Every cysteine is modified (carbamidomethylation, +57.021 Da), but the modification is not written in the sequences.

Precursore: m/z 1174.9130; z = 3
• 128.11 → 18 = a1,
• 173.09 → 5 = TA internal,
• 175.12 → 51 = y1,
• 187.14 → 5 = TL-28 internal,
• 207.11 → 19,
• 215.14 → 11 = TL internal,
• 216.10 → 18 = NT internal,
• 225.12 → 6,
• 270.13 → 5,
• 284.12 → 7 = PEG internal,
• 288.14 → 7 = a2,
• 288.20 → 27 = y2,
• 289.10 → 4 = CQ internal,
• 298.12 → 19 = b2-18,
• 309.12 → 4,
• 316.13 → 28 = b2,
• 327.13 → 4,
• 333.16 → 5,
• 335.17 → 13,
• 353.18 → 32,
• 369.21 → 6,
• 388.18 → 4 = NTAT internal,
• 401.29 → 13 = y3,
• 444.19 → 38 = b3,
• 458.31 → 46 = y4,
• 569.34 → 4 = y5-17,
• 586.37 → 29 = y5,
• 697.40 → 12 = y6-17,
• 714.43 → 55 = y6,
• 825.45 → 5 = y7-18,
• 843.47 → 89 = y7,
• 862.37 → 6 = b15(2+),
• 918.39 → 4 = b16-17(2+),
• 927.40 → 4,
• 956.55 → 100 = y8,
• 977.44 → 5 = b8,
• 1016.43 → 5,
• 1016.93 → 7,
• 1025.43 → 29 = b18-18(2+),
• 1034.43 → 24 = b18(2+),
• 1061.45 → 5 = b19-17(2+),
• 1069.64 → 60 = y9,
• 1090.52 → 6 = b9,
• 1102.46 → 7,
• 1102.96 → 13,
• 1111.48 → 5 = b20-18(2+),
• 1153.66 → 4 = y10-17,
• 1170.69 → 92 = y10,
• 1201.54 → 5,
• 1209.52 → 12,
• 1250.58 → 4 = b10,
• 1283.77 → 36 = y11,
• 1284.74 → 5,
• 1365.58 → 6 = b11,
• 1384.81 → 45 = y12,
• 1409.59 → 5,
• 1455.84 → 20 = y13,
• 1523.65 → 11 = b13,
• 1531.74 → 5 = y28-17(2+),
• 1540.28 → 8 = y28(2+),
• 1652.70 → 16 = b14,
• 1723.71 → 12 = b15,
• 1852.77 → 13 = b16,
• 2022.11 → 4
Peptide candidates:
1) (ac)-LCQPEGIHICDGTEAENTATLTLLEQQGLIR, 0.55
2) another sequence or form, 0.45
Precursor neutral mass: 3521.717 Da

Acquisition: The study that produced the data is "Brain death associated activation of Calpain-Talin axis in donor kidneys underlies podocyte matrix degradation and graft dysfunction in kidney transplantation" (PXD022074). The sample analysed here came from Homo sapiens. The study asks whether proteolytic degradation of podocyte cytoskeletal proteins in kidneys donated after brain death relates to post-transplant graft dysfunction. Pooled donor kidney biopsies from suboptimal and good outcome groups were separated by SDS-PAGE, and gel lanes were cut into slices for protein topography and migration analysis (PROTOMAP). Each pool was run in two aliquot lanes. The sample: run type: fraction series; material: kidney cortex biopsy, pooled; fraction: gel slice 11. Proteins were subjected to digestion with trypsin. Measured on Q Exactive HF.